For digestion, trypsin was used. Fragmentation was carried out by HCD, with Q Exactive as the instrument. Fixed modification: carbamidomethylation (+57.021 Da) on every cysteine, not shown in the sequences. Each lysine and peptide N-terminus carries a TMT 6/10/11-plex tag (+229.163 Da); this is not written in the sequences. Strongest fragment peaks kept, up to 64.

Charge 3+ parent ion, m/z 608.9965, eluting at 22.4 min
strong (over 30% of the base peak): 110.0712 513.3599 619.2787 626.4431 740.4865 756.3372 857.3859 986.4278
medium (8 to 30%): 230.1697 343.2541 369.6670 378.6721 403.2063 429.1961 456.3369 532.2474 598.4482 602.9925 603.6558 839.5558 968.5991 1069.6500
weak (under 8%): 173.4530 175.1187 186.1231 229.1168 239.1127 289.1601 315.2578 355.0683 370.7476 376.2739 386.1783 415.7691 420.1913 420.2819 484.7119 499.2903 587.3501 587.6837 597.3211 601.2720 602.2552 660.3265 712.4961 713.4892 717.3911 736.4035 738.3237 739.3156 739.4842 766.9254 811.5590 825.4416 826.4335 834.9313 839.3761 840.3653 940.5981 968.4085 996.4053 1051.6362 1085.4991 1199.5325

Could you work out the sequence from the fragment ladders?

A neutral mass of 1823.968 Da follows from the precursor at m/z 608.9965 with charge 3+.

Beginning at water plus a proton (19.018), read the y ions from the C-terminus:
y1 175.1187: +156.1009 = R
y2 289.1601: +114.0414 = N
y3 403.2063: +114.0462 = N
y4 532.2474: +129.0411 = E
y5 619.2787: +87.0313 = S
y6 756.3372: +137.0585 = H
y7 857.3859: +101.0487 = T
y8 986.4278: +129.0419 = E
y9 1085.4991: +99.0713 = V
y10 1199.5325: +114.0334 = N
Mass difference, last y ion to MH+: 625.44 = an unresolved gap

We read the b series from the N-terminus, starting from a proton (1.007):
b1 343.2541: +342.2468 = L/I with the terminal +229.16
b2 456.3369: +113.0828 = L/I
b3 513.3599: +57.0230 = G
b4 626.4431: +113.0832 = L/I
b5 740.4865: +114.0434 = N
b6 839.5558: +99.0693 = V
b7 968.5991: +129.0433 = E
b8 1069.6500: +101.0509 = T

The matched sequence, ILGLNVETHSENNR, has a theoretical mass of 1823.969 Da. The ladders do not distinguish L from I.

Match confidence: near certain, 99%
Peak labels:
y1 175.1187
y2 289.1601
y3 403.2063
y4 532.2474
y5 619.2787
y6 756.3372
y6^2 378.6721
y7 857.3859
y7^2 429.1961
y8 986.4278
y9 1085.4991
y10 1199.5325
b1 343.2541
b2 456.3369
b3 513.3599
b4 626.4431
b5 740.4865
b6 839.5558
b7 968.5991
b8 1069.6500
y3-17 386.1783
y5-18 601.2720
y5-17 602.2552
y6-18 738.3237
y6-17 739.3156
y6-18^2 369.6670
y7-18 839.3761
y7-17 840.3653
y7-18^2 420.1913
y8-18 968.4085
y8-18^2 484.7119
b8-18 1051.6362
a1 315.2578
a4 598.4482
a5 712.4961
a6 811.5590
a7 940.5981
precursor-18^3 602.9925
int. VE 229.1168
int. TH 239.1127
imm H 110.0712
intact tag 230.1697